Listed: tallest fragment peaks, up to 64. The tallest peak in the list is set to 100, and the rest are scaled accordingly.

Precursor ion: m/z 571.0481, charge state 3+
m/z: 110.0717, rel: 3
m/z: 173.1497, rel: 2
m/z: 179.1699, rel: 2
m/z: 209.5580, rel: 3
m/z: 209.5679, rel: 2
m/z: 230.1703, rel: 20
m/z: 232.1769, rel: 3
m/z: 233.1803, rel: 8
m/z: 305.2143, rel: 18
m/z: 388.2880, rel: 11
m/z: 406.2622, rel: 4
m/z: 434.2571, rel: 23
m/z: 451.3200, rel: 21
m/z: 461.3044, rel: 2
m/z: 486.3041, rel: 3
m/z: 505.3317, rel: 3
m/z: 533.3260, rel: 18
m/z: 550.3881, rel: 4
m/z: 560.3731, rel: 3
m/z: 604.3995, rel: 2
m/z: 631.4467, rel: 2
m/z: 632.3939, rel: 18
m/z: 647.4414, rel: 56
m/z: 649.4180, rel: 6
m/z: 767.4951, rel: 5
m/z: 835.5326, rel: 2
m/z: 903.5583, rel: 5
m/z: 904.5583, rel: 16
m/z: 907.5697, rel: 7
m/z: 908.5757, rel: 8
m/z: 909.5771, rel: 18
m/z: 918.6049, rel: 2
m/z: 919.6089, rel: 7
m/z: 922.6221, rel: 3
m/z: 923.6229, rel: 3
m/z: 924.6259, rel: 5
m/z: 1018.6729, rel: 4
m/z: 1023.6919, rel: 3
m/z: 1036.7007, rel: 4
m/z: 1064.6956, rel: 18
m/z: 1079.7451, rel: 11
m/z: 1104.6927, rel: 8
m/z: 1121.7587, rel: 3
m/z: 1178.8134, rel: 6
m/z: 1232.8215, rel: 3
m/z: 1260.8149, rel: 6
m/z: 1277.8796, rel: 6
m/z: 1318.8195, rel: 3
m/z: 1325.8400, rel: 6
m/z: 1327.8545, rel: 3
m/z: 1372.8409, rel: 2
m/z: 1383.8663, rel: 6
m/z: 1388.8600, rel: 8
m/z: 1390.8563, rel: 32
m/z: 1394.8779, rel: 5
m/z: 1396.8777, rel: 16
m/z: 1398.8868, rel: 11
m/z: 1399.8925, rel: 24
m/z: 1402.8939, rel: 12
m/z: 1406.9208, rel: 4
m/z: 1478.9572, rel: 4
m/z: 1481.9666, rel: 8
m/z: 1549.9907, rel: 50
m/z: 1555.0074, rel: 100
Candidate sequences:
1. (+304.21)-EVVK(+304.21)PVK(+304.21)	99%
Calculated monoisotopic mass: 1710.1225 Da
Mass error: -0.0 ppm
Intensity explained: 33%
Backbone bonds with an ion: 6 of 6
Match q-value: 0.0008
Organism: Python bivittatus
Measured neutral mass: 1710.122 Da
Order not shown by the fragments: none
Peak labels:
whole tag	305.2143
a1+	406.2622
b1+	434.2571
y1+	451.3200
a2+	505.3317
b2+	533.3260
y2+	550.3881
a3+	604.3995
int(VVK(+304.21))	631.4467
b3+	632.3939
y3+	647.4414
a4+	1036.7007
b4+	1064.6956
y4+	1079.7451
y5+	1178.8134
a6+	1232.8215
b6+	1260.8149
y6+	1277.8796

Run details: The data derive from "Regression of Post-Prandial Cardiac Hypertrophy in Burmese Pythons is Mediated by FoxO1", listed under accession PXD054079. Sample: Python bivittatus. Protease: trypsin. The instrument was Q Exactive HF-X. Multiply charged fragments may be listed at their singly charged m/z, since the data were charge-deconvoluted.